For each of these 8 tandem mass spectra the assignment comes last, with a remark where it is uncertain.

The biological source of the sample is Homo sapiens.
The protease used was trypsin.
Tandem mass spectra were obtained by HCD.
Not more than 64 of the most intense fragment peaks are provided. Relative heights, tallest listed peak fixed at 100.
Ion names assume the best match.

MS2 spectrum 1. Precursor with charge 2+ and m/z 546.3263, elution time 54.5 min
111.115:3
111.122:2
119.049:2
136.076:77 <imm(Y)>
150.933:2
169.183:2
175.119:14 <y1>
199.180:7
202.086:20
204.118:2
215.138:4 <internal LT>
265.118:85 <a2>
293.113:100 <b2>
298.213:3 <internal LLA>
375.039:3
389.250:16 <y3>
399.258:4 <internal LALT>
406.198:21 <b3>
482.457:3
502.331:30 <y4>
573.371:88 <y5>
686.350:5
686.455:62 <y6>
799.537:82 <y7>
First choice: YELLALTIR
Confidence: almost certain, 99%
Formula: C51H86N12O14
Theoretical neutral mass: 1090.6386 Da
Mass error: -0.5 ppm
Matched intensity: 92%
Observed mass: 1090.638 Da

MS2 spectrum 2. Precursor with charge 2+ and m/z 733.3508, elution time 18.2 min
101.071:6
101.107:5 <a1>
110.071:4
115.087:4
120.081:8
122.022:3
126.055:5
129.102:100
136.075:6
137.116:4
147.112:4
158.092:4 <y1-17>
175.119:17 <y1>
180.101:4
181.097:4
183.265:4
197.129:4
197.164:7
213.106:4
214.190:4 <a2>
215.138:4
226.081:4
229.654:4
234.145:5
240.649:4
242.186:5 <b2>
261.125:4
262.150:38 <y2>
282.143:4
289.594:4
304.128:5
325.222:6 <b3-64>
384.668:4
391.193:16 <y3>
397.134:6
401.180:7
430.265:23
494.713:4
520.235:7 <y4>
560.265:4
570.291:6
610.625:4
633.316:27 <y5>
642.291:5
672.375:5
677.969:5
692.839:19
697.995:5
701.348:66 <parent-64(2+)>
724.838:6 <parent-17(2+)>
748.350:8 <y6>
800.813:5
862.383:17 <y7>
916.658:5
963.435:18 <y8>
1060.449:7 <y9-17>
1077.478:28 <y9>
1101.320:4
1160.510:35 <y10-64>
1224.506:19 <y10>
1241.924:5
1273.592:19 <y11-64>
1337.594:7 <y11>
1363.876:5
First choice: KLM[+15.9949]NTNDLEESR
Confidence: almost certain, 99%
Formula: C58H100N18O24S
Theoretical neutral mass: 1464.6879 Da
Mass error: -0.6 ppm
Matched intensity: 52%
Observed mass: 1464.687 Da

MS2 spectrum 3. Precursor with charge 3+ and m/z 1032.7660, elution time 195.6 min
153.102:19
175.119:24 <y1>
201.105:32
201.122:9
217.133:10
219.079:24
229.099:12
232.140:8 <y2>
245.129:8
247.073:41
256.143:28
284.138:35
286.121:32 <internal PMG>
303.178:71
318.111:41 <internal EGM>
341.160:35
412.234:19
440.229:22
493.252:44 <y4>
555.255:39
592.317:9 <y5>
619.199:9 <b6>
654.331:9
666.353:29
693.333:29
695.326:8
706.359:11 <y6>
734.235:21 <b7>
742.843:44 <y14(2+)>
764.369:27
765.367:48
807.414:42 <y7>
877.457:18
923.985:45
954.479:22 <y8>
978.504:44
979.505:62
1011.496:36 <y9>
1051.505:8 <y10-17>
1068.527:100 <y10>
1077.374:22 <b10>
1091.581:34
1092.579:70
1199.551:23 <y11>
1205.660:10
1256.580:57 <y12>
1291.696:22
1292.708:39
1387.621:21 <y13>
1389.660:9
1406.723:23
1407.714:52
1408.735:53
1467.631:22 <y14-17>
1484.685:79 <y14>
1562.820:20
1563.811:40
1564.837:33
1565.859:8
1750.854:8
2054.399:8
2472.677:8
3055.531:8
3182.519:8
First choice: N[+0.9840]GEEGMDIDDPFSGFPMGMGGFTNVNFGR
Confidence: almost certain, 99%
Formula: C133H190N34O46S3
Theoretical neutral mass: 3095.2736 Da
Mass error: +0.8 ppm
Matched intensity: 37%
Observed mass: 3095.276 Da

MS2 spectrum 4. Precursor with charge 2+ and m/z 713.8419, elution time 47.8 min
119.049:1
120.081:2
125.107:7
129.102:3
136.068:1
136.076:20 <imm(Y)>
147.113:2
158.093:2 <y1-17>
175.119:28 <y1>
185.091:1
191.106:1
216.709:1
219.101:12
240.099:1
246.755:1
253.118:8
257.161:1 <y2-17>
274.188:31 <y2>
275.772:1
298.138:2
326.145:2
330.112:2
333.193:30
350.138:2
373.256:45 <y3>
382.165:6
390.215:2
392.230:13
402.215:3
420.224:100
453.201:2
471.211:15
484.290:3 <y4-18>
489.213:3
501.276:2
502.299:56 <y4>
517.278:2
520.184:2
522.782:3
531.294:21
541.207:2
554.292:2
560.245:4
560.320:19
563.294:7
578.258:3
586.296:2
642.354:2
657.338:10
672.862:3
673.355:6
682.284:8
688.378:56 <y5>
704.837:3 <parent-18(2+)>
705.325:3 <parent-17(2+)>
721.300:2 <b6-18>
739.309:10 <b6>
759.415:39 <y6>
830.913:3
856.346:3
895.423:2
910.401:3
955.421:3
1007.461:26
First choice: [+42.0106]-KYSSC[+57.0215]AWEVVR
Confidence: almost certain, 99%
Formula: C63H95N17O19S
Theoretical neutral mass: 1425.6711 Da
Mass error: -1.3 ppm
Matched intensity: 45%
Observed mass: 1425.669 Da

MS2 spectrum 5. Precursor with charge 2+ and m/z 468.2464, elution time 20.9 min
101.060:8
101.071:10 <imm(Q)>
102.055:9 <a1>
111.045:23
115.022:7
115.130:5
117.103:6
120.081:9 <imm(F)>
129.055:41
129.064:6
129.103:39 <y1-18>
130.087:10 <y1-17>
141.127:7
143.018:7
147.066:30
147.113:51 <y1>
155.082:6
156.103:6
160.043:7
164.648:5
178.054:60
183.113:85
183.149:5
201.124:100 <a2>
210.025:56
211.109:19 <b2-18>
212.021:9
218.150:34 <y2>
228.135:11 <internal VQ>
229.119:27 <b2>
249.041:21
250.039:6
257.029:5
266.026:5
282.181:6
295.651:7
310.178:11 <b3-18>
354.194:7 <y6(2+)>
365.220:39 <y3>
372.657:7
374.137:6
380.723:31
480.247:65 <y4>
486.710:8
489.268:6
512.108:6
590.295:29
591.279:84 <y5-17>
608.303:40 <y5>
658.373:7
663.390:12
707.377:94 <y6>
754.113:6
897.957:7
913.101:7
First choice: EVVQN[+0.9840]FAK
Confidence: almost certain, 99%
Formula: C42H66N10O14
Theoretical neutral mass: 934.4760 Da
Mass error: +2.4 ppm
Matched intensity: 54%
Observed mass: 934.478 Da

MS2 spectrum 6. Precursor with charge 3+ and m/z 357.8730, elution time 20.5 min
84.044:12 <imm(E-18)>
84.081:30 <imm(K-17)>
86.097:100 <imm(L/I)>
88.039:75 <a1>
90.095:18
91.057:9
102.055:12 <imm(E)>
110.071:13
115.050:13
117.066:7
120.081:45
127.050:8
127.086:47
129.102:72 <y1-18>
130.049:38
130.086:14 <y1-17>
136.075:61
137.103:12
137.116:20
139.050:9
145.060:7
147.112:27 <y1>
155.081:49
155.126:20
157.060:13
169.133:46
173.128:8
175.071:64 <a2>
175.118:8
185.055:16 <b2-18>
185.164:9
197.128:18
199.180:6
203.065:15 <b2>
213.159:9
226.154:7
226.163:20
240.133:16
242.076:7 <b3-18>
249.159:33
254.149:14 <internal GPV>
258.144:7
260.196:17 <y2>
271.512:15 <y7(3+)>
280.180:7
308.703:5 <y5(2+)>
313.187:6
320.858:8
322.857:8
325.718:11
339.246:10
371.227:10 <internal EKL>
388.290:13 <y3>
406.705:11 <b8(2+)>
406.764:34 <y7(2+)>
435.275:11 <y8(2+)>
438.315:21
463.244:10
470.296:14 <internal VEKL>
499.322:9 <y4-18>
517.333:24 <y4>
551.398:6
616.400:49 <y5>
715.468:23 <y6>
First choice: N[+0.9840]SGPVVEKLK
Confidence: almost certain, 99%
Formula: C47H82N12O16
Theoretical neutral mass: 1070.5972 Da
Mass error: -0.0 ppm
Matched intensity: 51%
Observed mass: 1070.597 Da

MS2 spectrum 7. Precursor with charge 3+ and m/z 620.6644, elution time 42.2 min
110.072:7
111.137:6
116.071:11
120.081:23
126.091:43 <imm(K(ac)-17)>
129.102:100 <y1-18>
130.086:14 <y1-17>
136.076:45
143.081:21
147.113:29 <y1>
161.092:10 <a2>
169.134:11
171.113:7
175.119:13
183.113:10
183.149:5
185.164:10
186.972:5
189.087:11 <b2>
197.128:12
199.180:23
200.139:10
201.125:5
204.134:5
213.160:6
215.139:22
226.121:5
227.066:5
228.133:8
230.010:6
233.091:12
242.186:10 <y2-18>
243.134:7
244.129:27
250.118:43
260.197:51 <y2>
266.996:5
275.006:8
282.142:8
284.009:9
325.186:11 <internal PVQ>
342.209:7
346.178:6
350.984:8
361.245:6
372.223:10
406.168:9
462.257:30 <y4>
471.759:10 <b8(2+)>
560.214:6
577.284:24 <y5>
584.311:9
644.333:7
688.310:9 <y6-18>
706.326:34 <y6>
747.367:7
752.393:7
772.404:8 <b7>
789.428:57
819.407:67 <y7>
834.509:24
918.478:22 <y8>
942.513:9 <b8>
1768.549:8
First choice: STMKPVQK[+42.0106]VLEDSDLK
Confidence: more likely than not, 80%
Alternative assignments: [+42.0106]-STMKPVQKVLEDSDLK [less likely, 15%]
Observed mass: 1858.971 Da

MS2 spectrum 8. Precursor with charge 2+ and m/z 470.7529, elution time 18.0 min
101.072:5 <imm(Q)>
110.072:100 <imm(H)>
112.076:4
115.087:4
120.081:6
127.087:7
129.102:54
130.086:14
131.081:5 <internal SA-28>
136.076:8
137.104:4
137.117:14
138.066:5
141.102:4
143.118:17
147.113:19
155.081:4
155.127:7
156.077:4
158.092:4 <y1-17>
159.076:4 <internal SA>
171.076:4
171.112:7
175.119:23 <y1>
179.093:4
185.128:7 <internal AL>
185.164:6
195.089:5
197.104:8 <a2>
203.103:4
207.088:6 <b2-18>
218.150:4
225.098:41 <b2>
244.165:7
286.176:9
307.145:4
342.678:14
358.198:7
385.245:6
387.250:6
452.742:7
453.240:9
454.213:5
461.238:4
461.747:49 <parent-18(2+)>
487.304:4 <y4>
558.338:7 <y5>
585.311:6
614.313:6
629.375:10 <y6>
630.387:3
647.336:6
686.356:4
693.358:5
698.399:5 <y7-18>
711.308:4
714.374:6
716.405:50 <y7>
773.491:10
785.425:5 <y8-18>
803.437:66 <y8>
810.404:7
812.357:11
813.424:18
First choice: HSSAALAQR
Confidence: almost certain, 99%
Formula: C38H65N15O13
Theoretical neutral mass: 939.4886 Da
Mass error: +2.8 ppm
Matched intensity: 52%
Observed mass: 939.491 Da